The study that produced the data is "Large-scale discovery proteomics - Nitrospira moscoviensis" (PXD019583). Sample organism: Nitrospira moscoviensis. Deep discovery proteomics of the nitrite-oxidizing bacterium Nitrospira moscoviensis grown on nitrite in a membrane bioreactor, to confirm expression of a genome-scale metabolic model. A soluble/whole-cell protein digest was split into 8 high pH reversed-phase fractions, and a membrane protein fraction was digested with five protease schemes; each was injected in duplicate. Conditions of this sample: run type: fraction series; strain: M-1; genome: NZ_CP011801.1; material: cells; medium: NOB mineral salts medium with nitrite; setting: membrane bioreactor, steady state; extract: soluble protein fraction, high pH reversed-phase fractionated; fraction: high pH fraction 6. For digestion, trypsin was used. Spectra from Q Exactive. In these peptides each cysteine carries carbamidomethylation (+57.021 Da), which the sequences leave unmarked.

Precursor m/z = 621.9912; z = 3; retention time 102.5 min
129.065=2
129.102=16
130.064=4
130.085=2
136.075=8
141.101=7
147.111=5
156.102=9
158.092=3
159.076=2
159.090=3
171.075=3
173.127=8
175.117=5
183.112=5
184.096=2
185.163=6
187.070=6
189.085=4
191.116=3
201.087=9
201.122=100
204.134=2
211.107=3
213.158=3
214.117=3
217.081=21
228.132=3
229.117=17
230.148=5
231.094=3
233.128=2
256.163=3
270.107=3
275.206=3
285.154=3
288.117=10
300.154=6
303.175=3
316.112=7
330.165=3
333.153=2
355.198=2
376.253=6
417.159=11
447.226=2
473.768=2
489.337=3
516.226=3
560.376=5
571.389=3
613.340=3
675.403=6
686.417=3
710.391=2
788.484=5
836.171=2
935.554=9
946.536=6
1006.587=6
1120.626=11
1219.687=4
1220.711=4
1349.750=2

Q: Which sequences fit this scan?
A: DITDAEVNAFLDALTKK, probability 0.99

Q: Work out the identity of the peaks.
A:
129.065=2 ?
129.102=16 y1-H2O
130.064=4 ?
130.085=2 y1-NH3
136.075=8 ?
141.101=7 ?
147.111=5 y1
156.102=9 ?
158.092=3 ?
159.076=2 internal DA-CO
159.090=3 ?
171.075=3 ?
173.127=8 ?
175.117=5 ?
183.112=5 ?
184.096=2 ?
185.163=6 ?
187.070=6 internal DA
189.085=4 internal TD-CO
191.116=3 ?
201.087=9 internal AE
201.122=100 a2
204.134=2 ?
211.107=3 b2-H2O
213.158=3 ?
214.117=3 internal VN
217.081=21 internal TD
228.132=3 ?
229.117=17 b2
230.148=5 internal TK
231.094=3 ?
233.128=2 ?
256.163=3 ?
270.107=3 internal TDA-H2O
275.206=3 y2
285.154=3 internal VNA
288.117=10 internal TDA
300.154=6 internal AEV
303.175=3 ?
316.112=7 internal DAE
330.165=3 b3
333.153=2 internal NAF
355.198=2 ?
376.253=6 y3
417.159=11 internal TDAE
447.226=2 ?
473.768=2 ?
489.337=3 y4
516.226=3 b5
560.376=5 y5
571.389=3 ?
613.340=3 ?
675.403=6 y6
686.417=3 ?
710.391=2 y13++
788.484=5 y7
836.171=2 ?
935.554=9 y8
946.536=6 ?
1006.587=6 y9
1120.626=11 y10
1219.687=4 y11
1220.711=4 ?
1349.750=2 ?